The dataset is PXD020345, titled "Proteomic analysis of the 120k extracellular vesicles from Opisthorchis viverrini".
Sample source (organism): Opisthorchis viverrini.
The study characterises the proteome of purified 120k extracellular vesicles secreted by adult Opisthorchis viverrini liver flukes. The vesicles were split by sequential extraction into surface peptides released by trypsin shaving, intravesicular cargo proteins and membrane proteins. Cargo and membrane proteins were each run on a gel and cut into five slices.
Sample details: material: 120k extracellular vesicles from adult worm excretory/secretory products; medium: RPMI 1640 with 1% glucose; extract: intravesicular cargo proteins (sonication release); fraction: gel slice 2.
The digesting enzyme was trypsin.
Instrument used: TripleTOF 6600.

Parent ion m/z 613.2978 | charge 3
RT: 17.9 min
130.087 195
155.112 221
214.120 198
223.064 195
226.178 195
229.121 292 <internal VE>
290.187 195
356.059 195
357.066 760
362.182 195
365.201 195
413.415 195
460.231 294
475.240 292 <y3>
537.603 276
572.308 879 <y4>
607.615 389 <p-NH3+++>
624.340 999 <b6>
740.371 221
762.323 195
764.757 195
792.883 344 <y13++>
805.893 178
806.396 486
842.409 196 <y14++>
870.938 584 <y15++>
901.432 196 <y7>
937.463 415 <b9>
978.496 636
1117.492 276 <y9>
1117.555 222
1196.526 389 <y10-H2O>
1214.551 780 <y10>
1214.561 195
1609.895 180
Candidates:
  PGVELQPSESNQPYHR	high
PTMs: none
Calculated monoisotopic mass: 1836.8755 Da
Share of listed intensity explained: 51%
Backbone bonds with an ion: 8 of 15
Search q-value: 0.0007
Order not shown by the fragments: E4-Q6, S8-E9, S10-Q12, Y14-R16